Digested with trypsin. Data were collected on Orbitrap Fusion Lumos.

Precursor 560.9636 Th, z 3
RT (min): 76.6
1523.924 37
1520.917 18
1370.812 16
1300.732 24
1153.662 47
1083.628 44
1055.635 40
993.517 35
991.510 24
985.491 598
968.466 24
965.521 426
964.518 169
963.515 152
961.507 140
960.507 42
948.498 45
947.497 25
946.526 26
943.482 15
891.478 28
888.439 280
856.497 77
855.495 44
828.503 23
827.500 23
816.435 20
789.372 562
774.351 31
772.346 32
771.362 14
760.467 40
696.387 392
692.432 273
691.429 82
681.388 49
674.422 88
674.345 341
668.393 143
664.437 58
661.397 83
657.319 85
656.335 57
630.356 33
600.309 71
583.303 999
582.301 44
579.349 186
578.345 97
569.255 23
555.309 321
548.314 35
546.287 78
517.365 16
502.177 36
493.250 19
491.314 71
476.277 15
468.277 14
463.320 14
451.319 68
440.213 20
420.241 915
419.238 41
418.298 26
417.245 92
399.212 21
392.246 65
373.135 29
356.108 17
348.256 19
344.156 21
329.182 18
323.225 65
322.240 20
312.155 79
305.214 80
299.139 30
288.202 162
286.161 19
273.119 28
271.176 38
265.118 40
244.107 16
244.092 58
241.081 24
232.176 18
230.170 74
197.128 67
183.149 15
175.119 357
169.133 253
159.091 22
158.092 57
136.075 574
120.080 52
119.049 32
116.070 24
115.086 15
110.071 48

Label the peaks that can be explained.
583.30 -> b2; 420.24 -> b1; 985.49 -> y8; 136.08 -> imm(Y); 789.37 -> y6; 696.39 -> b3; 175.12 -> y1; 674.35 -> y5; 555.31 -> a2; 888.44 -> y7; 169.13 -> internal-PV-28; 288.20 -> y2; 668.39 -> a3; 417.25 -> y3; 657.32 -> y5-17; 305.21 -> intact tag; 312.16 -> internal-PVD; 546.29 -> y4; 197.13 -> internal-PV; 392.25 -> a1; 244.09 -> internal-DQ; 158.09 -> y1-17; 656.34 -> y5-18; 271.18 -> y2-17; 502.18 -> internal-DQEE; 772.35 -> y6-17; 373.14 -> internal-DQE; 968.47 -> y8-17; 569.26 -> internal-PVDQE; 440.21 -> internal-PVDQ; 493.25 -> y8^2; 771.36 -> y6-18

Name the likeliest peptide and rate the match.
[TMTpro]-DYIPVDQEELR
Reliability: confident, 99%

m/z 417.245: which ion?
m/z 417.245 = y3; the last 3 residues (ELR), charge 1+.

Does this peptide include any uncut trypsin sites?
No.